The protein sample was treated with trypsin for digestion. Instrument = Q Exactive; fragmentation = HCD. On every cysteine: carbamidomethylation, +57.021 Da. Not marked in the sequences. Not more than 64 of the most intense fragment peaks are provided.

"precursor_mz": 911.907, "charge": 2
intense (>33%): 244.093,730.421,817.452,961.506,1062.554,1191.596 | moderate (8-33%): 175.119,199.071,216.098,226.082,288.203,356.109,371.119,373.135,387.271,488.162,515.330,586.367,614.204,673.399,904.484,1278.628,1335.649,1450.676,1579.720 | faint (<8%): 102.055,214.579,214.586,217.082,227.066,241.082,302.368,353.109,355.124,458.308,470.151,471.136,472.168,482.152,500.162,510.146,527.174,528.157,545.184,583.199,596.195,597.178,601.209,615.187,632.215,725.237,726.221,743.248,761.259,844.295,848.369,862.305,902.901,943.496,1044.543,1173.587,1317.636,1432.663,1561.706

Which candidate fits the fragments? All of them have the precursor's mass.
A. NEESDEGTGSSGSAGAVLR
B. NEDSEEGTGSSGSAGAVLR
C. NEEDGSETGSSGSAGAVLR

C, sequence NEEDGSETGSSGSAGAVLR.

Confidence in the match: 0.99
Annotation:
m/z 961.506: y11
m/z 1062.554: y12
m/z 244.093: b2
m/z 817.452: y9
m/z 730.421: y8
m/z 1191.596: y13
m/z 1335.649: y15
m/z 1450.676: y16
m/z 904.484: y10
m/z 373.135: b3
m/z 515.330: y5
m/z 175.119: y1
m/z 216.098: a2
m/z 288.203: y2
m/z 586.367: y6
m/z 1278.628: y14
m/z 387.271: y3
m/z 226.082: b2-H2O
m/z 488.162: b4
m/z 673.399: y7
m/z 1579.720: y17
m/z 199.071: internal SE-H2O
m/z 356.109: b3-NH3
m/z 614.204: b6-H2O
m/z 743.248: b7-H2O
m/z 632.215: b6
m/z 1173.587: y13-H2O
m/z 102.055: imm E
m/z 545.184: b5
m/z 227.066: b2-NH3
m/z 458.308: y4
m/z 761.259: b7
m/z 1561.706: y17-H2O
m/z 615.187: b6-NH3
m/z 844.295: b8-H2O
m/z 943.496: y11-H2O
m/z 1044.543: y12-H2O
m/z 862.305: b8
m/z 355.124: b3-H2O
m/z 902.901: p-H2O²⁺
m/z 1317.636: y15-H2O
m/z 1432.663: y16-H2O
m/z 528.157: b5-NH3
m/z 217.082: internal SE
m/z 471.136: b4-NH3
m/z 527.174: b5-H2O
m/z 470.151: b4-H2O